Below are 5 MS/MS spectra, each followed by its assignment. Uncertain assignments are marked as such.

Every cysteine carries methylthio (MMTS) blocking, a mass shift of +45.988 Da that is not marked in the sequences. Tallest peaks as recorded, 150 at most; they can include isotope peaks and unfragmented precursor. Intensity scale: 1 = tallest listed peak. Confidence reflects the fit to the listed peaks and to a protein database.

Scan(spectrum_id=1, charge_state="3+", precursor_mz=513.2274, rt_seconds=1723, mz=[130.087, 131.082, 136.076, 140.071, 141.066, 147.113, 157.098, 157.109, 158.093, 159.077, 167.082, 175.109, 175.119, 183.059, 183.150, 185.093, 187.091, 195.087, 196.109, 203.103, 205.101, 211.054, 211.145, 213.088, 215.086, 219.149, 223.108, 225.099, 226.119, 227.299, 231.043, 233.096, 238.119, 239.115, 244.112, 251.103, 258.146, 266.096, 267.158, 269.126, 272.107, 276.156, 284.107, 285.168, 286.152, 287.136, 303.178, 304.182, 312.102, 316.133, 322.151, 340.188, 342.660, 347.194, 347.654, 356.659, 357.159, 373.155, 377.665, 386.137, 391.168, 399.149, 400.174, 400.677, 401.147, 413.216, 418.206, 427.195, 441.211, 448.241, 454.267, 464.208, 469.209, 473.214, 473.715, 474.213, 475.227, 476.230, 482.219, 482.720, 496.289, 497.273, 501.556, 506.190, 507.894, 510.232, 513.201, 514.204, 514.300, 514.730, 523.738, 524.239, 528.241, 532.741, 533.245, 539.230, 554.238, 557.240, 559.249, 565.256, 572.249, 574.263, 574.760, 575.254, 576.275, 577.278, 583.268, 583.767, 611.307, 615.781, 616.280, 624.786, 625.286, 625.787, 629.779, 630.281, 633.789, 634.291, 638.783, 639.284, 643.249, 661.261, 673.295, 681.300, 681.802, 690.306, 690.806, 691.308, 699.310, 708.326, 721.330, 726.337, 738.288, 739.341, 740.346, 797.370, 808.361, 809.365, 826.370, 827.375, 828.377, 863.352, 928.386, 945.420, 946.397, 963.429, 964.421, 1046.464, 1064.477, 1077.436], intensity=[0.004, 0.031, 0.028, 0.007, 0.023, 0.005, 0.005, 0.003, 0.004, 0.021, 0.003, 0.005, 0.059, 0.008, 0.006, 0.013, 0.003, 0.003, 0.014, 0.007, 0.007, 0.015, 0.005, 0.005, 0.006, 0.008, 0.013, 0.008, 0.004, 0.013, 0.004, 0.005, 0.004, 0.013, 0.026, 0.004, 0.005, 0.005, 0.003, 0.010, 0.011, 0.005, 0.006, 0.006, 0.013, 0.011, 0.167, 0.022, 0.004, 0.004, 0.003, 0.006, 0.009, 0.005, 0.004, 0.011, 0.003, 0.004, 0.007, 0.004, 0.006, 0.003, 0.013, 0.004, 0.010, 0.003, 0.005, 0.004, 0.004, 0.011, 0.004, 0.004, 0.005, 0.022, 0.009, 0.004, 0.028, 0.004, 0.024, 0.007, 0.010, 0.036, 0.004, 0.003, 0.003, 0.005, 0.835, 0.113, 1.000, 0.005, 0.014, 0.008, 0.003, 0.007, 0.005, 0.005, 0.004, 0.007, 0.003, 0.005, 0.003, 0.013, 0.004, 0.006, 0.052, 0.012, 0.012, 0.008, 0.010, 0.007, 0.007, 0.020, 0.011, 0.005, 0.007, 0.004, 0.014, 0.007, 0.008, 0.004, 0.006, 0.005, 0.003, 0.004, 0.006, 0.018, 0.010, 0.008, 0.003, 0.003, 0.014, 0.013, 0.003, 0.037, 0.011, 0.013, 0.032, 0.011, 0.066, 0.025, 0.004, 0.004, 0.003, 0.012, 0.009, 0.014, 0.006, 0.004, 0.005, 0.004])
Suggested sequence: GTMTT(-h2o)THSYTGDQR (45%); alternatively GTMTTT(-h2o)HSYTGDQR (30%); alternatively GTMT(-h2o)TTHSYTGDQR (10%)
The fragments leave the site open.
Ions assigned (best match):
175.119  y1
303.178  y2
418.206  y3
475.227  y4
238.119  y4²⁺
576.275  y5
739.341  y6
826.370  y7
963.429  y8
482.219  y8²⁺
1064.477  y9
532.741  y9²⁺
574.263  y10²⁺
624.786  y11²⁺
690.306  y12²⁺
159.077  b2
391.168  b4
575.254  b6
356.659  b7²⁺
400.174  b8²⁺
157.109  y1-H2O
158.093  y1-NH3
285.168  y2-H2O
286.152  y2-NH3
559.249  y5-NH3
721.330  y6-H2O
808.361  y7-H2O
945.420  y8-H2O
946.397  y8-NH3
473.214  y8-H2O²⁺
1046.464  y9-H2O
523.738  y9-H2O²⁺
565.256  y10-H2O²⁺
615.781  y11-H2O²⁺
681.300  y12-H2O²⁺
141.066  b2-H2O
272.107  b3-H2O
373.155  b4-H2O
557.240  b6-H2O
347.654  b7-H2O²⁺
131.082  a2
157.098  internal TT(-h2o)-CO
167.082  internal TT(-h2o)-H2O
185.093  internal TT(-h2o)
205.101  internal TM-CO
215.086  internal TM-H2O
223.108  internal SY-CO
225.099  internal HS
233.096  internal TM
239.115  internal TH
251.103  internal SY
316.133  internal MTT(-h2o)
322.151  internal T(-h2o)TH
136.076  Imm-Y
304.182  y2 isotope
357.159  b7²⁺ isotope
400.677  b8²⁺ isotope
473.715  y8-H2O²⁺ isotope
474.213  y8-H2O²⁺ 2nd isotope
476.230  y4 isotope
482.720  y8²⁺ isotope
524.239  y9-H2O²⁺ isotope
533.245  y9²⁺ isotope
574.760  y10²⁺ isotope
577.278  y5 isotope
616.280  y11-H2O²⁺ isotope
625.286  y11²⁺ isotope
625.787  y11²⁺ 2nd isotope
681.802  y12-H2O²⁺ isotope
690.806  y12²⁺ isotope
691.308  y12²⁺ 2nd isotope
740.346  y6 isotope
809.365  y7-H2O isotope
827.375  y7 isotope
828.377  y7 2nd isotope

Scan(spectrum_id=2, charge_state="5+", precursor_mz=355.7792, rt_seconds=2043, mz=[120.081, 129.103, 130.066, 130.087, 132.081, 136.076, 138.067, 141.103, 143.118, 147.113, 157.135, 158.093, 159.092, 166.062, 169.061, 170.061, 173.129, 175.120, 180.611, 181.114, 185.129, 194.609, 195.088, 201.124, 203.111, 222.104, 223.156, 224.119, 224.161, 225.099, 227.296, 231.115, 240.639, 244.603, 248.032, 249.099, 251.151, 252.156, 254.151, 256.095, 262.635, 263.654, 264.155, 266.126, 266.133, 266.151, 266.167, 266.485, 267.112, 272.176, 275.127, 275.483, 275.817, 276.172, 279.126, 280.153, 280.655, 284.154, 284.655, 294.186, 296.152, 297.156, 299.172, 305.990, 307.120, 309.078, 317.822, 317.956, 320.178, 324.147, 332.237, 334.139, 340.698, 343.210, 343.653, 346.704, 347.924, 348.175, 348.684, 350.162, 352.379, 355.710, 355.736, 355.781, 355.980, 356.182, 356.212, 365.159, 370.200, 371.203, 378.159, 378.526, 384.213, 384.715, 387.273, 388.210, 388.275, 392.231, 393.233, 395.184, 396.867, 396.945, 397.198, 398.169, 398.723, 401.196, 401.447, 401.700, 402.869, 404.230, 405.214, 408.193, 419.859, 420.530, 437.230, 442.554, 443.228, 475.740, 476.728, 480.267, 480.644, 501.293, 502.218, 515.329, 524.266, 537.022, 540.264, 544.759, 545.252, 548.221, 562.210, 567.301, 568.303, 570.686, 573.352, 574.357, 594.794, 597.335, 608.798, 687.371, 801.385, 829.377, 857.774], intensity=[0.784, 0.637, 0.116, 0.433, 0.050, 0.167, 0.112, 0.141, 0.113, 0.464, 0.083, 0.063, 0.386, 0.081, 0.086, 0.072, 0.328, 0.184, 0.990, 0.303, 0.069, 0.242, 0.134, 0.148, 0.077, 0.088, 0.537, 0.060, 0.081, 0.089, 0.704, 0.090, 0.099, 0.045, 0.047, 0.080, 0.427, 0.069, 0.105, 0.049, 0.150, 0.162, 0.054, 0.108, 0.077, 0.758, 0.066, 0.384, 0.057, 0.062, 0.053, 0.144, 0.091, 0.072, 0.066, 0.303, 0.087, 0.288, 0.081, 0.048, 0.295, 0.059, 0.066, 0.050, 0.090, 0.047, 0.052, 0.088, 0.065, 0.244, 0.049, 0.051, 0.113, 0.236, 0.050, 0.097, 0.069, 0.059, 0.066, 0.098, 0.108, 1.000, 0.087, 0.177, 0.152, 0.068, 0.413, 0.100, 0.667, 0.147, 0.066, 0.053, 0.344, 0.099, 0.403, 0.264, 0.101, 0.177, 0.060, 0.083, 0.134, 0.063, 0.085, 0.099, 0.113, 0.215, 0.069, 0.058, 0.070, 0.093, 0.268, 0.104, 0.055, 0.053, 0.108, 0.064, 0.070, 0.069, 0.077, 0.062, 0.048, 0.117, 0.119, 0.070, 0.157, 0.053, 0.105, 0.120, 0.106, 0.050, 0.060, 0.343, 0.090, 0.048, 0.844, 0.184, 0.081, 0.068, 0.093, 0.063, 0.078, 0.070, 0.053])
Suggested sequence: HIHIWHGS(-h2o)EHHQFK (65%); alternatively HIHIWHGSE(-h2o)HHQFK (20%); alternatively something else (15%)
The fragments leave the site open.
Ions assigned (best match):
147.113  y1
294.186  y2
280.153  y4²⁺
348.684  y5²⁺
317.822  y8³⁺
544.759  y9²⁺
251.151  b2
388.210  b3
194.609  b3²⁺
501.293  b4
687.371  b5
275.483  b6³⁺
475.740  b8²⁺
540.264  b9²⁺
608.798  b10²⁺
129.103  y1-H2O
130.087  y1-NH3
276.172  y2-H2O
404.230  y3-H2O
405.214  y3-NH3
203.111  y3-NH3²⁺
370.200  b3-H2O
223.156  a2
352.379  parent-NH3⁵⁺
355.781  parent⁵⁺
256.095  internal GS(-h2o)E
437.230  internal HIW
120.081  Imm-F
159.092  Imm-W
224.161  a2 isotope
252.156  b2 isotope
275.817  b6³⁺ isotope
280.655  y4²⁺ isotope
355.980  parent⁵⁺ isotope
356.182  parent⁵⁺ 2nd isotope
371.203  b3-H2O isotope

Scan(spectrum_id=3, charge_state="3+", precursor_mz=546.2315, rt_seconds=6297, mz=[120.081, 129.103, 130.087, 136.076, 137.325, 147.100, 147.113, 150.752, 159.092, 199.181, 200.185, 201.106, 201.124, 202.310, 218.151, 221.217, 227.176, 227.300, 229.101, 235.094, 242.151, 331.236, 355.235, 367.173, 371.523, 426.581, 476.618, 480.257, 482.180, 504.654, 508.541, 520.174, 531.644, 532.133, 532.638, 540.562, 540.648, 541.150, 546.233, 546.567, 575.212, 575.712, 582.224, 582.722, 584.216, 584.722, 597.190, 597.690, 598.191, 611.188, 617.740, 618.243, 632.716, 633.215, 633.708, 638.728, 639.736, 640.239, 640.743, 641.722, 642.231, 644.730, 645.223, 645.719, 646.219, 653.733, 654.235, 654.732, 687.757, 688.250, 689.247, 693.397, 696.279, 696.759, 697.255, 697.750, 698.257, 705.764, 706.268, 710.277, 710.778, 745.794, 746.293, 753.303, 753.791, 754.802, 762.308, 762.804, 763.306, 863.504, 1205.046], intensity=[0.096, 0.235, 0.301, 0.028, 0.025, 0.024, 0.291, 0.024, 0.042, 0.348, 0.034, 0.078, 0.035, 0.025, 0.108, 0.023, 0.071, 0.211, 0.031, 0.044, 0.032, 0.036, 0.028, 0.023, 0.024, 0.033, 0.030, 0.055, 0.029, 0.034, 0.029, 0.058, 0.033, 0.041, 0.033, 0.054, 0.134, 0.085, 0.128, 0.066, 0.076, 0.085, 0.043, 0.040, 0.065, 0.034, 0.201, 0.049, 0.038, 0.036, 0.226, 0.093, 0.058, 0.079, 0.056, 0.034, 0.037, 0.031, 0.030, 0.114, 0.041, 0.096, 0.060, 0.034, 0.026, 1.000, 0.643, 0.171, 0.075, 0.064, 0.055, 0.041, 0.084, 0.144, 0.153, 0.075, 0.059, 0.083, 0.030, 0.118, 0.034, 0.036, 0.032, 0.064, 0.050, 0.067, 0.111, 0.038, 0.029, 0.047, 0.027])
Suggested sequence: LIQDWFCNSDIAK with a calcium ion in place of two protons (+37.947 Da) (unlocalised) (90%)
Ions assigned:
147.113  y1
218.151  y2
331.236  y3
584.216  y9²⁺
705.764  y11²⁺
762.308  y12²⁺
508.541  y12³⁺
227.176  b2
355.235  b3
129.103  y1-H2O
130.087  y1-NH3
201.124  y2-NH3
482.180  y8-H2O²⁺
575.212  y9-H2O²⁺
575.712  y9-NH3²⁺
633.215  y10-NH3²⁺
696.759  y11-H2O²⁺
697.255  y11-NH3²⁺
753.303  y12-H2O²⁺
753.791  y12-NH3²⁺
199.181  a2
540.562  parent-NH3³⁺
546.233  parent³⁺
242.151  internal IQ
120.081  Imm-F
159.092  Imm-W
200.185  a2 isotope
546.567  parent³⁺ isotope
584.722  y9²⁺ isotope
697.750  y11-NH3²⁺ isotope
698.257  y11-NH3²⁺ 2nd isotope
706.268  y11²⁺ isotope
762.804  y12²⁺ isotope
763.306  y12²⁺ 2nd isotope

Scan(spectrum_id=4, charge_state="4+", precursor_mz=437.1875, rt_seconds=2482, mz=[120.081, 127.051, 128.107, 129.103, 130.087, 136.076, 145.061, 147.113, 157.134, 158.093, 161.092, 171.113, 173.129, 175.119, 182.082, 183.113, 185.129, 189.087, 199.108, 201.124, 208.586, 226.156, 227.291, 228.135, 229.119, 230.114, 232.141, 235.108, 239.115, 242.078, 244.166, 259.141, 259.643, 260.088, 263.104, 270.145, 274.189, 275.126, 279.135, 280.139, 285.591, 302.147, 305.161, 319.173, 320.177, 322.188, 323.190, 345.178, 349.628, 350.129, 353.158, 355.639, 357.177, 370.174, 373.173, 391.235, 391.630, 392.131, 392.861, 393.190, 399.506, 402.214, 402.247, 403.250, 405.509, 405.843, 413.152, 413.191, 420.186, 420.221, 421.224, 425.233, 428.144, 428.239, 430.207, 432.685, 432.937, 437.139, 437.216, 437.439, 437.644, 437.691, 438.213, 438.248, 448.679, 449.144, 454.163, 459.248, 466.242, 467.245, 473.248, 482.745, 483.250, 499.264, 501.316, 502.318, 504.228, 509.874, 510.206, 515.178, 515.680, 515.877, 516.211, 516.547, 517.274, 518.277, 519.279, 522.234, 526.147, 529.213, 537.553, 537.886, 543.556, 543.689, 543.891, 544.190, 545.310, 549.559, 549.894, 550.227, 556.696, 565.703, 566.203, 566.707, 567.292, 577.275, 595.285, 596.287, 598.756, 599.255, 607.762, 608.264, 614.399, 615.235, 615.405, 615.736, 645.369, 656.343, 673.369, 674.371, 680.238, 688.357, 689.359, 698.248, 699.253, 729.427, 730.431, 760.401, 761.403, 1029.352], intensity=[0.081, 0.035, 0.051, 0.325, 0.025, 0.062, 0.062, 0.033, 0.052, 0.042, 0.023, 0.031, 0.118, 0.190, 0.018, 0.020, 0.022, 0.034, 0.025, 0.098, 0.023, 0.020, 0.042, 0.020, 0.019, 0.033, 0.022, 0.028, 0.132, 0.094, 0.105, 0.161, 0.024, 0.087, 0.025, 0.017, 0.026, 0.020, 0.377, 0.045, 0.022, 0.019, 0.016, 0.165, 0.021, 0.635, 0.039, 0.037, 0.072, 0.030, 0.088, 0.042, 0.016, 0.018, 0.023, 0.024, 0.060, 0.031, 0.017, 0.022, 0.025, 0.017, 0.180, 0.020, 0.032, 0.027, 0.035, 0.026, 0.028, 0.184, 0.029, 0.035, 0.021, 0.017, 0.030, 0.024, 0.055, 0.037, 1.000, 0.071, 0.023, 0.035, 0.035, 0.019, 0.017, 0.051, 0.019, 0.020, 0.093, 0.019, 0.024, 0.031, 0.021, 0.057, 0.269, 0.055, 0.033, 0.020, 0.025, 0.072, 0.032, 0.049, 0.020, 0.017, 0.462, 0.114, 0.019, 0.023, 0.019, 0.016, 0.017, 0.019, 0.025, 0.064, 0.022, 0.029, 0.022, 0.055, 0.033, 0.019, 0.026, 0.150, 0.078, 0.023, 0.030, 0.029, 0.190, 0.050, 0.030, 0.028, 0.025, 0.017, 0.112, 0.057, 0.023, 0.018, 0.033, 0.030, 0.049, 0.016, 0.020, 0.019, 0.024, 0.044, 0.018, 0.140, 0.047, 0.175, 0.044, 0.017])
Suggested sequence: not identified

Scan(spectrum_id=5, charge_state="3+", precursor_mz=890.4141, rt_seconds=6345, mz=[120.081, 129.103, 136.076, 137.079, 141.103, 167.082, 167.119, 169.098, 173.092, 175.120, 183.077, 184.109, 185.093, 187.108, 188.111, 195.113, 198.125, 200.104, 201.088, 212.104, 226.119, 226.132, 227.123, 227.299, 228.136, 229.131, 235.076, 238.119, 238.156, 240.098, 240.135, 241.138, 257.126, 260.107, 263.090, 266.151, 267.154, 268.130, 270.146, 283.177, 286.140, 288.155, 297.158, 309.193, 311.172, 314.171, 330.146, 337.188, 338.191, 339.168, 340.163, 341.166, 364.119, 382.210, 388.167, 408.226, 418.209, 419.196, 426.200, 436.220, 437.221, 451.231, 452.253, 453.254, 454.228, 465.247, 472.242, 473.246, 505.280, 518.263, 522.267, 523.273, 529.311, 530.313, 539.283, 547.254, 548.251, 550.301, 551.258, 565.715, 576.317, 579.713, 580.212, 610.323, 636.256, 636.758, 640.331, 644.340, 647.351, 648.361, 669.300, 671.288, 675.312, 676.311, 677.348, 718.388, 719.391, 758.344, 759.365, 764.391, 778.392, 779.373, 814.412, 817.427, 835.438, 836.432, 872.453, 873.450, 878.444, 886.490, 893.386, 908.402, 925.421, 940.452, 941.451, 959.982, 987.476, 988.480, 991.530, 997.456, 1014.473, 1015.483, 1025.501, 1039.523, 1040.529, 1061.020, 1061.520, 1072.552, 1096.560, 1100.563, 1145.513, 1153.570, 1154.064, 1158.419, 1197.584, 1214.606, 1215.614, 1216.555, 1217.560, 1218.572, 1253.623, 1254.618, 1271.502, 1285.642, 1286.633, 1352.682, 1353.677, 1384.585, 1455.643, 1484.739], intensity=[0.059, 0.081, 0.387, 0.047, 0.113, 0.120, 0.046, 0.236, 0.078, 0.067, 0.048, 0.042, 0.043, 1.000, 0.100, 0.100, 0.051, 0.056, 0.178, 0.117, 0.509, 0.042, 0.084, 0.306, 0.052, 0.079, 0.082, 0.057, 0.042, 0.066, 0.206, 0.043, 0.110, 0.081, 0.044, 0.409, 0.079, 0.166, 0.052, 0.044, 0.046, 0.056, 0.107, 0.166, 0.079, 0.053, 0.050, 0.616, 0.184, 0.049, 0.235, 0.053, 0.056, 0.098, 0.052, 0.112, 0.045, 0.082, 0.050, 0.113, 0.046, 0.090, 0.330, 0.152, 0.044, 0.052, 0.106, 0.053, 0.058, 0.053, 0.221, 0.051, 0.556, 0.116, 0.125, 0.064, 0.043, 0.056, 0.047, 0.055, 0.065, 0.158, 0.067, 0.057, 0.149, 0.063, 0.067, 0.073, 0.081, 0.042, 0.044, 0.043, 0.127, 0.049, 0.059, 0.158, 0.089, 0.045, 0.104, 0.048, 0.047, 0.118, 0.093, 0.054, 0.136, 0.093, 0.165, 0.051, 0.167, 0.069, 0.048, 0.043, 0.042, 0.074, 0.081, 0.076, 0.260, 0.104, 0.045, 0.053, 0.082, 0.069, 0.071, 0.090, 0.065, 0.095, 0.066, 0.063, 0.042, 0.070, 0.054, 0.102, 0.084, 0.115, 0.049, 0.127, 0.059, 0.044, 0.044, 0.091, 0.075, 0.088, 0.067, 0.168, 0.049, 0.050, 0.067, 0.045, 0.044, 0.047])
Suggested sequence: M(ox)SEGQAMQAGELIANLDLDDPSAVR and a sodium ion in place of a proton (+21.982 Da), position not fixed by the fragments (90%)
Ions assigned:
175.120  y1
529.311  y5
644.340  y6
759.365  y7
872.453  y8
987.476  y9
1100.563  y10
1214.606  y11
1285.642  y12
959.982  y18²⁺
1025.501  y19²⁺
1061.020  y20²⁺
1153.570  y22²⁺
235.076  b2
364.119  b3
1158.419  b11
1271.502  b12
1384.585  b13
1197.584  y11-NH3
530.313  y5 isotope
873.450  y8 isotope
988.480  y9 isotope
1061.520  y20²⁺ isotope
1154.064  y22²⁺ isotope
1215.614  y11 isotope

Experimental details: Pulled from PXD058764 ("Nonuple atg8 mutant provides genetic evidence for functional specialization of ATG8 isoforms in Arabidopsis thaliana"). The sample under study is from Arabidopsis thaliana. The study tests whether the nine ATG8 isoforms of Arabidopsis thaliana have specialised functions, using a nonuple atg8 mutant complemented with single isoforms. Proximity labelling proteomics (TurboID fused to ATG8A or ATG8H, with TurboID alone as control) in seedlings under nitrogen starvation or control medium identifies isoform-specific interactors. Recorded for this sample: strain: Col-0; material: seedlings, 7-day-old; extract: streptavidin pull-down of biotinylated proteins, on-bead trypsin digest. The protease here was trypsin. Measured on Orbitrap Exploris 480 (HCD).